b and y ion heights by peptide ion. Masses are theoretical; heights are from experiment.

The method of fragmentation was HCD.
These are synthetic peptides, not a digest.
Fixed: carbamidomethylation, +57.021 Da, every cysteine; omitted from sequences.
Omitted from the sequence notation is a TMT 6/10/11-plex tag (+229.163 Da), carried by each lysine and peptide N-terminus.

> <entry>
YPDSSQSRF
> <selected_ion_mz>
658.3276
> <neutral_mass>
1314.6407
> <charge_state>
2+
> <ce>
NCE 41
# Peak m/z  I(rel) %  ion
166.086  4  y1+
322.187  4  y2+
393.234  72  b1+
409.219  6  y3+
462.215  1  y8++
490.286  2  b2+
537.278  4  y4+
575.788  7  b8++
605.313  55  b3+
624.310  6  y5+
692.345  22  b4+
711.342  100  y6+
779.377  18  b5+
826.369  10  y7+
907.436  11  b6+
923.422  58  y8+
994.468  8  b7+

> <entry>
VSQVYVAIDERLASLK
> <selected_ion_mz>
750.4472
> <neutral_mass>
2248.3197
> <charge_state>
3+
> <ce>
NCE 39
# Peak m/z  I(rel) %  ion
329.239  14  b1+
376.276  24  y1+
416.271  6  b2+
458.811  14  y6++
489.360  9  y2+
523.332  100  y7++
544.329  14  b3+
576.392  10  y3+
580.845  2  y8++
637.388  2  y9++
643.398  16  b4+
647.429  11  y4+
672.906  4  y10++
722.440  6  y11++
745.414  8  b11++
760.513  7  y5+
803.972  6  y12++
806.461  13  b5+
853.506  5  y13++
880.991  2  b14++
905.529  8  b6+
917.535  2  y14++
961.051  14  y15++
976.567  6  b7+
1089.651  4  b8+
1204.677  10  b9+
1344.805  3  y10+

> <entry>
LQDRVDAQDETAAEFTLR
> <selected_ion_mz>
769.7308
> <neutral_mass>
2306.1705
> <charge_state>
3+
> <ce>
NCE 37
# Peak m/z  I(rel) %  ion
175.119  56  y1+
288.203  10  y2+
343.254  20  b1+
371.724  20  b4++
389.251  5  y3+
421.258  2  b5++
471.313  15  b2+
478.772  100  b6++
514.290  7  b7++
536.319  32  y4+
578.320  15  b8++
586.340  29  b3+
635.833  78  b9++
665.362  7  y5+
700.354  22  b10++
736.399  20  y6+
750.878  22  b11++
786.397  34  b12++
807.436  24  y7+
821.915  32  b13++
861.426  22  y15++
886.437  37  b14++
908.484  24  y8+
918.940  2  y16++
956.536  5  b6+
959.971  5  b15++
1037.526  27  y9+
1067.037  7  b17++
1152.553  15  y10+
1280.612  5  y11+
1351.649  15  y12+